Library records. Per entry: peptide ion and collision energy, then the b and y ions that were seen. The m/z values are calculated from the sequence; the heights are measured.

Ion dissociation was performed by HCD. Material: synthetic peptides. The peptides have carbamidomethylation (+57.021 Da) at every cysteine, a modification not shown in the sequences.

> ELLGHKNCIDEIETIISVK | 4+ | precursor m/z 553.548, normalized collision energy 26
147.11 11 y1
223.65 5 y4^2
243.13 17 b2
246.18 8 y2
280.19 8 y5^2
330.72 9 y6^2
333.21 43 y3
356.22 2 b3
446.30 100 y4
451.78 1 y8^2
517.92 3 b13^3
533.28 4 b9^2
550.30 2 b5
551.60 4 b14^3
554.63 51 y14^3
559.38 37 y5
590.79 16 b10^2
655.31 100 b11^2
657.02 3 y17^3
660.43 91 y6
711.86 47 b12^2
776.38 33 b13^2
789.47 41 y7
826.90 23 b14^2
883.44 2 b15^2
1180.58 2 b10
1309.62 1 b11

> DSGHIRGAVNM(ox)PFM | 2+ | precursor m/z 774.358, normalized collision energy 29
150.06 3 y1
297.13 13 y2
394.18 73 y3
397.15 10 b4
447.23 3 b9^2
504.25 35 b10^2
510.23 5 b5
541.21 7 y4
577.77 100 b11^2
626.30 10 b12^2
644.82 1 y11^2
655.26 4 y5
666.33 8 b6
673.33 1 y12^2
699.83 22 b13^2
716.84 3 y13^2
723.35 3 b7
794.39 9 b8
893.46 20 b9
1007.50 21 b10
1038.49 6 y9
1151.57 3 y10
1154.54 50 b11

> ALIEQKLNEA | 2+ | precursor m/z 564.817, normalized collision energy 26
185.13 77 b2
219.10 7 y2
298.21 27 b3
333.14 6 y3
351.69 1 y6^2
416.21 2 y7^2
427.26 9 b4
446.22 2 y4
472.76 47 y8^2
520.29 12 b9^2
529.30 6 y9^2
555.31 5 b5
574.32 21 y5
683.41 4 b6
702.38 47 y6
831.42 100 y7
910.54 14 b8
944.50 77 y8
1039.58 2 b9
1057.59 1 y9

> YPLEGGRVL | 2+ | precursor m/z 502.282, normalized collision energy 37
132.10 5 y1
231.17 1 y2
261.12 11 b2
374.21 1 b3
420.75 8 y8^2
444.29 3 y4
501.31 49 y5
503.25 1 b4
630.36 100 y6
743.44 87 y7
840.49 24 y8

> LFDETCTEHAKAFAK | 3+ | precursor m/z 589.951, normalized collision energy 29
147.11 27 y1
183.11 2 y3^2
218.15 8 y2
261.16 16 b2
365.22 4 y3
376.19 5 b3
436.26 5 y4
501.77 3 y9^2
564.35 3 y5
581.79 14 y10^2
632.31 22 y11^2
635.39 3 y6
696.83 16 y12^2
754.35 100 y13^2
772.45 8 y7
827.88 45 y14^2
1002.54 5 y9
1162.57 3 y10

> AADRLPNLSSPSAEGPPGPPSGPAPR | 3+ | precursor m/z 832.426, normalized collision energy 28
143.08 1 b2
175.12 1 y1
258.11 1 b3
272.17 6 y2
341.19 1 y7^2
343.21 1 y3
369.70 1 b7^2
389.71 12 y8^2
414.21 2 b4
418.22 1 y9^2
426.24 2 b8^2
440.26 2 y4
466.75 7 y10^2
469.76 1 b9^2
497.28 3 y5
513.27 2 b10^2
515.28 100 y11^2
527.29 7 b5
543.79 21 y12^2
561.80 1 b11^2
584.32 1 y6
605.31 1 b12^2
608.31 1 y13^2
624.35 1 b6
640.83 1 b13^2
643.83 1 y14^2
681.37 3 y7
687.34 1 y15^2
705.35 2 b14^2
733.87 2 b15^2
735.87 10 y16^2
738.39 3 b7
778.42 11 y8
782.39 1 b16^2
822.90 1 y18^2
830.92 1 b17^2
835.44 5 y9
851.47 4 b8
859.43 1 b18^2
907.96 1 b19^2
932.49 17 y10
936.47 1 y20^2
938.51 4 b9
956.48 1 b20^2
984.99 1 y21^2
1025.54 12 b10
1028.51 1 b22^2
1029.55 12 y11
1086.57 10 y12
1112.55 1 b24^2
1122.59 1 b11
1209.62 2 b12
1215.61 3 y13
1280.66 2 b13
1286.65 1 y14
1373.68 1 y15
1409.70 5 b14
1466.72 10 b15
1470.73 1 y16
1717.85 1 b18

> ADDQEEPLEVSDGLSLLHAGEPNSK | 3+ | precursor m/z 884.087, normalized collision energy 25
147.11 1 y1
187.07 5 b2
234.14 1 y2
302.10 8 b3
316.16 1 y6^2
348.19 1 y3
420.20 2 y8^2
430.16 13 b4
445.24 11 y4
476.75 1 y9^2
533.29 1 y10^2
559.20 19 b5
574.28 1 y5
576.80 2 y11^2
631.30 4 y6
633.35 1 y12^2
661.86 3 y13^2
688.24 22 b6
702.34 5 y7
719.37 2 y14^2
762.89 14 y15^2
785.29 1 b7
812.42 14 y16^2
839.40 6 y8
876.94 10 y17^2
898.38 2 b8
933.48 4 y18^2
952.48 3 y9
982.01 100 y19^2
1027.42 2 b9
1046.53 21 y20^2
1065.57 1 y10
1111.05 12 y21^2
1126.49 1 b10
1152.60 3 y11
1175.08 1 y22^2
1232.60 1 y23^2
1322.71 3 y13
1437.73 1 y14
1524.77 2 y15
1623.83 1 y16
1752.88 1 y17

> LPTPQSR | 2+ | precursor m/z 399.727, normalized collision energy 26
175.12 7 y1
211.14 13 b2
244.13 13 y4^2
262.15 1 y2
294.66 10 y5^2
312.19 10 b3
343.19 100 y6^2
390.21 4 y3
487.26 67 y4
588.31 37 y5
685.36 24 y6

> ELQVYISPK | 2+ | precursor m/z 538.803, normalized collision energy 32
147.11 10 y1
243.13 12 b2
244.17 66 y2
304.18 5 y5^2
331.20 93 y3
353.71 1 y6^2
371.19 13 b3
417.74 2 y7^2
444.28 28 y4
470.26 3 b4
474.28 1 y8^2
607.34 100 y5
633.32 1 b5
706.41 71 y6
746.41 1 b6
834.47 41 y7
947.56 1 y8

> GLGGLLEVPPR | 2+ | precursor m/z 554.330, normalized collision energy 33
171.11 13 b2
175.12 14 y1
228.13 16 b3
272.17 6 y2
285.16 24 b4
355.71 2 y6^2
369.22 81 y3
398.24 16 b5
468.29 56 y4
511.32 4 b6
597.34 84 y5
640.37 3 b7
710.42 100 y6
739.43 2 b8
823.50 14 y7
880.53 14 y8
937.55 69 y9

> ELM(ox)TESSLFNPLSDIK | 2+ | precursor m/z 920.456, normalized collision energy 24
243.13 19 b2
260.20 28 y2
390.17 47 b3
462.26 24 y4
491.22 24 b4
620.26 31 b5
672.39 65 y6
707.29 19 b6
786.44 64 y7
794.32 14 b7
799.39 38 y14^2
855.93 59 y15^2
933.50 100 y8
1046.59 26 y9
1054.48 22 b9
1133.62 60 y10
1168.52 19 b10
1220.65 77 y11
1349.69 43 y12
1450.74 73 y13

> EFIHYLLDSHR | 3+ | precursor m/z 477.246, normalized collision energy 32
156.59 8 y2^2
175.12 25 y1
200.11 25 y3^2
257.62 9 y4^2
277.12 4 b2
312.18 15 y2
314.16 6 y5^2
345.67 1 b5^2
370.71 2 y6^2
399.21 66 y3
452.24 3 y7^2
514.24 100 y4
520.77 24 y8^2
527.26 6 b4
577.31 5 y9^2
627.32 44 y5
650.84 2 y10^2
690.32 8 b5
740.40 17 y6
803.41 5 b6
903.47 21 y7
1031.52 1 b8
1040.53 1 y8

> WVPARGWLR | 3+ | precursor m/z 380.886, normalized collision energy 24
175.12 2 y1
286.15 3 b2
288.20 1 y2
344.21 1 y5^2
379.72 2 y6^2
428.25 100 y7^2
477.79 18 y8^2
531.30 1 y4